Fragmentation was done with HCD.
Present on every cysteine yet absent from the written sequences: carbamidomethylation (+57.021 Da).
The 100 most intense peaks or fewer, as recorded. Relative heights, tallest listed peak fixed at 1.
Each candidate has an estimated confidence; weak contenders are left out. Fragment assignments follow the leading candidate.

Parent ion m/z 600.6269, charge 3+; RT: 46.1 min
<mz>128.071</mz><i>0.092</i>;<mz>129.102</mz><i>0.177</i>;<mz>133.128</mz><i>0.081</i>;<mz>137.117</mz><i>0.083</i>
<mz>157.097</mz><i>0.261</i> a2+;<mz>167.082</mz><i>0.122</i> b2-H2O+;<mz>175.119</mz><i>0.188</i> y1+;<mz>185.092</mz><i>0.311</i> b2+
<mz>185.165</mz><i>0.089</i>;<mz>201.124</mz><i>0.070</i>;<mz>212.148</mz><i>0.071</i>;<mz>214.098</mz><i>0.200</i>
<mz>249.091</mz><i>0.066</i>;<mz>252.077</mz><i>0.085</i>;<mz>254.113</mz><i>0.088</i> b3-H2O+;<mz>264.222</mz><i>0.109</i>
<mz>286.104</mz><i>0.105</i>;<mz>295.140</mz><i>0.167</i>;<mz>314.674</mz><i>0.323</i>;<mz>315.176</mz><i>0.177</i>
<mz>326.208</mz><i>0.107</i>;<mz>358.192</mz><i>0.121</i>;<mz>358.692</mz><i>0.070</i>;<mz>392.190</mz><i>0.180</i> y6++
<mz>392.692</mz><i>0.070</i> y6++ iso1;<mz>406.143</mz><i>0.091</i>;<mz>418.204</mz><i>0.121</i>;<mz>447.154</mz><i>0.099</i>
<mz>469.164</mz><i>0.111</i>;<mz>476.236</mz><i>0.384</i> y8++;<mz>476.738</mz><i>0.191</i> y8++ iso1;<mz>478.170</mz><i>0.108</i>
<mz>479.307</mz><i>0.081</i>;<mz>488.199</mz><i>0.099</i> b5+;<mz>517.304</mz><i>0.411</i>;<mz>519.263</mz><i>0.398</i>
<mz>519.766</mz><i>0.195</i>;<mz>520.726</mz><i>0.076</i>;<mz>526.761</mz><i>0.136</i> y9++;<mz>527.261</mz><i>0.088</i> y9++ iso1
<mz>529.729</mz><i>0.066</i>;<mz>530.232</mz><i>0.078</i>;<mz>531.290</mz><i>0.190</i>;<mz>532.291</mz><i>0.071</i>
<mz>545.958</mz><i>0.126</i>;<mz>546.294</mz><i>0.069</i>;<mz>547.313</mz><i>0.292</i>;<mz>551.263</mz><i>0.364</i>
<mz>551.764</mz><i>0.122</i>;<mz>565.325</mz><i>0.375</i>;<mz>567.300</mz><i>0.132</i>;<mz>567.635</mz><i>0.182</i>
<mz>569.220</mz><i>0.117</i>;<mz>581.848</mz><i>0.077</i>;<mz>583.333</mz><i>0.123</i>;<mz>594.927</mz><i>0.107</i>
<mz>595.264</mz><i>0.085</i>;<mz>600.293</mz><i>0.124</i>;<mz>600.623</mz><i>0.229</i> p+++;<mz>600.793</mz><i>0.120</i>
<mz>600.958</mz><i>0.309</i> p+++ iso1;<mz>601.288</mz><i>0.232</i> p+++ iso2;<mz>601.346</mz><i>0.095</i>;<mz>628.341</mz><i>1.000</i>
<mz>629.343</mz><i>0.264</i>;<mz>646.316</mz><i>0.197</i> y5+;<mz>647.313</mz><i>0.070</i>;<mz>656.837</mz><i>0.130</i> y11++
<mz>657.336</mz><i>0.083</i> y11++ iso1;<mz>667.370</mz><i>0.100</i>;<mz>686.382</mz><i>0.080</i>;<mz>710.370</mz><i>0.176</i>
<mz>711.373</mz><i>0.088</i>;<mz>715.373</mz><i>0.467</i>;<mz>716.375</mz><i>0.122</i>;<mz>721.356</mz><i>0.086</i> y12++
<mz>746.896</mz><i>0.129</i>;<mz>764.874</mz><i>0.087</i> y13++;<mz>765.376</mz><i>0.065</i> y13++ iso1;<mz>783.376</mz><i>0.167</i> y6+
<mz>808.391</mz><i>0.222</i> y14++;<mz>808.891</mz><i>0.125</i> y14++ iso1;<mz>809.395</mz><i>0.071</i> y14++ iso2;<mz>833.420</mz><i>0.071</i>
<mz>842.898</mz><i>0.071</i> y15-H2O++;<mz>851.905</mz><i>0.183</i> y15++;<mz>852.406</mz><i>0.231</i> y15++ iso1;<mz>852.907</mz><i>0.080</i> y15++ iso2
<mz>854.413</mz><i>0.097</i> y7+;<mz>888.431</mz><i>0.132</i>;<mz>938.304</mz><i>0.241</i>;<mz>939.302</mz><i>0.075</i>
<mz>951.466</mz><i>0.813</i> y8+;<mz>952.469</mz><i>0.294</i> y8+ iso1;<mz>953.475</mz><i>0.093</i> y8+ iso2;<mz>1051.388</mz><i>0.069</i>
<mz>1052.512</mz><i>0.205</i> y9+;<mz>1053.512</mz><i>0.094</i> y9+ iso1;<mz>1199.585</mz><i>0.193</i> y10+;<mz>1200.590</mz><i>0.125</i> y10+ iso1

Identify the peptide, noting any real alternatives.
1. PSSSEIFTPAHEENVR (confident)